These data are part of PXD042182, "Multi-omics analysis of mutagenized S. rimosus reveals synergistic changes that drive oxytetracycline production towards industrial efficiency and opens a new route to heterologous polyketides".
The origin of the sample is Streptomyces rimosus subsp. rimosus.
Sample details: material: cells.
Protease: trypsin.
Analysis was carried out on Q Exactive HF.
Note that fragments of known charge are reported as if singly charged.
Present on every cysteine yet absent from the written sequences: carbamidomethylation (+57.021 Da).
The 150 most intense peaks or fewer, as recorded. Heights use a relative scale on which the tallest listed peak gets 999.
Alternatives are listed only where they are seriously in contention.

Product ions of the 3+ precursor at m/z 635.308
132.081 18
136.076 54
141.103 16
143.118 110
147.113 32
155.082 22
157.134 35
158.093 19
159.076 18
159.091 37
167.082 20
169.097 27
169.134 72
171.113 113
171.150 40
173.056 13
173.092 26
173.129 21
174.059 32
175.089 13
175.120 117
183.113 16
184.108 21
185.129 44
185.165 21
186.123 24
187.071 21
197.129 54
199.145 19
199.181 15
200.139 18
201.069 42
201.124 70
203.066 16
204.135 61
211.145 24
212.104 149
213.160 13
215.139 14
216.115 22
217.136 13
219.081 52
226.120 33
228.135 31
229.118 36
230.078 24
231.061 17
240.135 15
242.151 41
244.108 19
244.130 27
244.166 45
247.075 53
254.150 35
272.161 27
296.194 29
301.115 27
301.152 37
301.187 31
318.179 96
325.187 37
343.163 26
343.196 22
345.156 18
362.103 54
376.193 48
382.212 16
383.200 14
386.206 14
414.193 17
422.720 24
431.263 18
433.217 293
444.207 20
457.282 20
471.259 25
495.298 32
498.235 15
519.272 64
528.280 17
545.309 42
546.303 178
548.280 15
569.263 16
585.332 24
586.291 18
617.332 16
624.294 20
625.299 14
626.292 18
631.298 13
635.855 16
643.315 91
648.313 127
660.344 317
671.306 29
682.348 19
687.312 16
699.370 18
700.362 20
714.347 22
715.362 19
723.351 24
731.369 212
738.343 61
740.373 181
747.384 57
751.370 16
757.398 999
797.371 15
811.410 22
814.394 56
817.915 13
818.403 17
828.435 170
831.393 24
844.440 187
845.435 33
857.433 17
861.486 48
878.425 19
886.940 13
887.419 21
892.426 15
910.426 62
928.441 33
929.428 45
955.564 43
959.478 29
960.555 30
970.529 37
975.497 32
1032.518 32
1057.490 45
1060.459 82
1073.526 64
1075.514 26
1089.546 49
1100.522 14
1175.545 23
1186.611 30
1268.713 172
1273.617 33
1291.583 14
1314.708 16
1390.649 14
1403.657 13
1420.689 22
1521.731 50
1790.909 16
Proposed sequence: MDDLDKLNDIADNINGK [almost certain, 99%]
Bond coverage: 15 of 16 | From protein: NADH-quinone oxidoreductase subunit F (nqo4, A0ABY3Z4B7) | Location: 381-397 | Species: Streptomyces rimosus
Peak identities:
- y7, 731.369
- y3, 318.179
- b9, 1060.459
- y10, 1073.526
- y2, 204.135
- b3, 362.103
- b2, 247.075
- a2, 219.081
- y5, 545.309
- y3-NH3, 301.152
- y1, 147.113
- y11, 1186.611
- b12-H2O^2, 671.306
- y9, 959.478
- internal ADN, 301.115
- internal LND, 343.163
- internal DKLN, 471.259
- y2-H2O, 186.123
- b7, 831.393
- y7-NH3, 714.347
- y13^2, 715.362
- y16-NH3^2, 878.425
- y4, 431.263
- y5-NH3, 528.280
- y12, 1314.708
- y16^2, 886.940